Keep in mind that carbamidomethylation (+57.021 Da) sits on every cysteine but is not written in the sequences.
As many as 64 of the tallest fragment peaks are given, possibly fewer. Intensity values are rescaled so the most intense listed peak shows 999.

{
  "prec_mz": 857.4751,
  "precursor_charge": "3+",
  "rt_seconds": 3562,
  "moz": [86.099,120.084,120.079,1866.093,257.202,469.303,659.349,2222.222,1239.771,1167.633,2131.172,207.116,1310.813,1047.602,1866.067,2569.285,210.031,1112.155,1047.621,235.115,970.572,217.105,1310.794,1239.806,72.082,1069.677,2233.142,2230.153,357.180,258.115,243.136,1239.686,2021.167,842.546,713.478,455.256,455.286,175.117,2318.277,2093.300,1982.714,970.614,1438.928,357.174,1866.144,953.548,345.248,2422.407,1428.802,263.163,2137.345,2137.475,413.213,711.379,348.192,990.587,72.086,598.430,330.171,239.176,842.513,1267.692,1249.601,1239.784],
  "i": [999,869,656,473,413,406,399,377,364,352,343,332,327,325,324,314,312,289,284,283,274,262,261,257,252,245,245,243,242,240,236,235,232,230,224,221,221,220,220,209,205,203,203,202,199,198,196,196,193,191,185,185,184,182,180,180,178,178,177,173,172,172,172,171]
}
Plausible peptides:
- FSLENLDEALKAGLVQELNLIIK, highly likely
Elemental formula: C117H196N28O36
Precursor error: -12.9 ppm
Source protein: Translation initiation factor IF-2 (infB, A0ABM9GNY8)
Location: 821-843
Taxon: Streptomyces globisporus
Observed mass: 2569.403 Da
Stretches of unproven order: F1-L3, L6-L10, G13-L14, L18-K23
Peaks accounted for:
  86.099 Imm-L/I
  120.079 Imm-F
  1239.771 y11
  207.116 a2
  1310.813 y12
  1112.155 y20²⁺
  1047.621 y19²⁺
  72.082 Imm-V
  1069.677 y9
  357.180 internal LEN
  842.546 y7
  713.478 y6
  970.614 y8
  1438.928 y13
  953.548 y8-NH3
  348.192 b3
  990.587 y18²⁺
  330.171 internal SLE

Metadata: Source species: Streptomyces globisporus. The sample: material: mycelium; setting: rhizosphere isolate of wild medicinal plants; medium: ISP-4 broth; time: 3 days growth; extract: intracellular proteins, tryptic digest. Protein cleavage by trypsin. Acquired on TripleTOF 5600.